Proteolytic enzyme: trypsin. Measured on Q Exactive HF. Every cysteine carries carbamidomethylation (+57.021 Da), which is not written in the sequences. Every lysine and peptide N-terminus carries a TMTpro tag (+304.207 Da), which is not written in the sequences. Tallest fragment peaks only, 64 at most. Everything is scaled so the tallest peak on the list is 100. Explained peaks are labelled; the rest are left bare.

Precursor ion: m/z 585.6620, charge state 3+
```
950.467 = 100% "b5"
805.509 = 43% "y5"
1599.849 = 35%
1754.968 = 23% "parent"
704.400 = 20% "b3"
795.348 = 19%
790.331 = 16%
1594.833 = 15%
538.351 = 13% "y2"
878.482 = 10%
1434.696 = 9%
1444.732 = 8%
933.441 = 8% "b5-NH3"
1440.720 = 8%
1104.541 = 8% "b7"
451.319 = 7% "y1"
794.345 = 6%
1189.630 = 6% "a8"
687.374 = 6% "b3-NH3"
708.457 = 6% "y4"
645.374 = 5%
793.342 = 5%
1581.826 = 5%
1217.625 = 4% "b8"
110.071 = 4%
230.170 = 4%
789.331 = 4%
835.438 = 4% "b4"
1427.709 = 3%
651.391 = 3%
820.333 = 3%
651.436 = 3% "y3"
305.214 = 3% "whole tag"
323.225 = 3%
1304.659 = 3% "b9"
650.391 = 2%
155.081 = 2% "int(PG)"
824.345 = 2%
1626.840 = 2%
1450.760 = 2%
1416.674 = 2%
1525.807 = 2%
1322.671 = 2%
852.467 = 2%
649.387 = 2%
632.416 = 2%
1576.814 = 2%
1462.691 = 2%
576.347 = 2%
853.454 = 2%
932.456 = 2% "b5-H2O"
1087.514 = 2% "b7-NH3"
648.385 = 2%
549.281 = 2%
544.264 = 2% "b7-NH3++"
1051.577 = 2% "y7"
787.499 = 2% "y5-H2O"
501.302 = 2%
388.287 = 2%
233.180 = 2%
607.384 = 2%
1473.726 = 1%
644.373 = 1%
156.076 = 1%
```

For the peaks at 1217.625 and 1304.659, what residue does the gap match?
Peak-to-peak difference 87.034; matches serine (S), residue mass 87.032.

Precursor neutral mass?
From (m/z − 1.00728) × 3 we get 1753.964 Da.

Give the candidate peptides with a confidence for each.
RQDMDPGLSK [0.99]

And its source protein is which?
Sorbin and SH3 domain-containing protein 2 (Sorbs2, O35413), residues 781 to 790.

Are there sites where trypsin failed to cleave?
It contains 1, located after R1.

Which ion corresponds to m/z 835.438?
Identity of m/z 835.438: b4 - the first 4 residues (RQDM), charge 1+.

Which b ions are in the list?
b3, b4, b5, b7, b8 and b9.